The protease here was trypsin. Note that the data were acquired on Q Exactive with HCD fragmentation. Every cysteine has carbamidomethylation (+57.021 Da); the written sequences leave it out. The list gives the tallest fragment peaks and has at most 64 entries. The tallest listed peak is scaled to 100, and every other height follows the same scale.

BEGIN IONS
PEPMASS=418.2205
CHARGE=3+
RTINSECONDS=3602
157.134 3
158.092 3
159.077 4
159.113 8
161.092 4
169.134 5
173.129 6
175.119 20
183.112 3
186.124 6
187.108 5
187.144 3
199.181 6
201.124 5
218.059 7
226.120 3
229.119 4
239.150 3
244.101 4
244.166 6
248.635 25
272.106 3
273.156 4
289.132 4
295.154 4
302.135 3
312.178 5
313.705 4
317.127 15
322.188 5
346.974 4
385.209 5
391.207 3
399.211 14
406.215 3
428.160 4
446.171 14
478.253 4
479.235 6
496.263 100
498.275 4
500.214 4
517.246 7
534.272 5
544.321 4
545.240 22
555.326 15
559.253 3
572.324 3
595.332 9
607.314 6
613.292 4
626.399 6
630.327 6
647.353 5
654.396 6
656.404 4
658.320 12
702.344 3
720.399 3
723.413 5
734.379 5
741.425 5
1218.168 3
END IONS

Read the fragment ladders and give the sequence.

Since the precursor at m/z 418.2205 has charge 3+, its neutral mass is 1251.640 Da.

y series, read from the C-terminus, starting from water plus a proton (19.018):
y1 175.119: +156.101 = R
y2 312.178: +137.059 = H
y3 399.211: +87.033 = S
y4 496.263: +97.052 = P
y5 595.332: +99.069 = V
Going from the last y ion to the whole peptide (MH+): 657.31 = a gap, not read here

b-ion ladder, read starting at the N-terminus, from a single proton (1.007):
b2 218.059: +217.052 = possibly C(+57.02) + G
b3 317.127: +99.068 = V
b4 446.171: +129.044 = E
b5 545.240: +99.069 = V
b6 658.320: +113.080 = L/I

Sequence with mass gaps: [217.052]VEVLVPSHR. Each L may be isoleucine.

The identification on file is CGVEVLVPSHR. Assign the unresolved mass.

C(+57.02)G accounts for the 217.052 gap (calc. 217.052).
Peptide mass: 1251.639 Da (calculated).

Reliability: 99%
Peak identities:
y1 175.119
y2 312.178
y3 399.211
y4 496.263
y4^2 248.635
y5 595.332
b2 218.059
b3 317.127
b4 446.171
b5 545.240
b6 658.320
y1-NH3 158.092
y2-NH3 295.154
y4-H2O 478.253
y4-NH3 479.235
b4-H2O 428.160
a3 289.132
a5 517.246
a6 630.327
internal VE-CO 201.124
internal VE 229.119
internal GVEV 385.209